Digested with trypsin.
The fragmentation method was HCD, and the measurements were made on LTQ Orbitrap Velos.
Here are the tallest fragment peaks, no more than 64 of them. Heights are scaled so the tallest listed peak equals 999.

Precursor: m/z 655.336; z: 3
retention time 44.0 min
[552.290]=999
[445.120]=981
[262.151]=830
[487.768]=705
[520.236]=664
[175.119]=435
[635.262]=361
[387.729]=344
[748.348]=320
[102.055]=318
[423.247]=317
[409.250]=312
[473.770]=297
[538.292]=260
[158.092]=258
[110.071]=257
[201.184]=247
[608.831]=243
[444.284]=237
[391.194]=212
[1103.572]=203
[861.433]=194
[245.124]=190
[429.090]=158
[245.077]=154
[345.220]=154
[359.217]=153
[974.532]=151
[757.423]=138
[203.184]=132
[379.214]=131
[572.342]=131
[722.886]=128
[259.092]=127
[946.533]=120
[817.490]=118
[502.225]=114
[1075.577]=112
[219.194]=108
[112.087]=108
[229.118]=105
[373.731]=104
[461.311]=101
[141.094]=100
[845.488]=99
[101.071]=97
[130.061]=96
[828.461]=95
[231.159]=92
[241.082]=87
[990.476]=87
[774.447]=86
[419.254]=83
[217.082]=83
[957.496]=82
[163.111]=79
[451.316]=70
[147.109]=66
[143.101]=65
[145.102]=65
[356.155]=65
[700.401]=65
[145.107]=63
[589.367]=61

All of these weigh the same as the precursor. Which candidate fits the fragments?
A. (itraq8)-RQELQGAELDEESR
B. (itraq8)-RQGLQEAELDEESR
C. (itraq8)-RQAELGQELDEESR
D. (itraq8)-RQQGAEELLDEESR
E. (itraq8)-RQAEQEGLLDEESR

Selected: D, (itraq8)-RQQGAEELLDEESR.

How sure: secure, 99%
What each peak is: 101.07 = immonium Q | 102.06 = immonium E | 112.09 = immonium R-NH3 | 158.09 = y1-NH3 | 175.12 = y1 | 217.08 = int(ES) | 229.12 = int(LD) | 231.16 = b1 2+ | 241.08 = int(EE-H2O) | 245.08 = int(DE) | 245.12 = y2-NH3 | 259.09 = int(EE) | 262.15 = y2 | 359.22 = b3 2+ | 379.21 = b4-NH3 2+ | 387.73 = b4 2+ | 391.19 = y3 | 423.25 = b5 2+ | 461.31 = b1 | 487.77 = b6 2+ | 502.23 = y4-H2O | 520.24 = y4 | 552.29 = b7 2+ | 572.34 = b2-NH3 | 589.37 = b2 | 608.83 = b8 2+ | 635.26 = y5 | 700.40 = b3-NH3 | 722.89 = b10 2+ | 748.35 = y6 | 757.42 = b4-NH3 | 774.45 = b4 | 817.49 = a5 | 828.46 = b5-NH3 | 845.49 = b5 | 861.43 = y7 | 946.53 = a6 | 957.50 = b6-NH3 | 974.53 = b6 | 990.48 = y8 | 1075.58 = a7 | 1103.57 = b7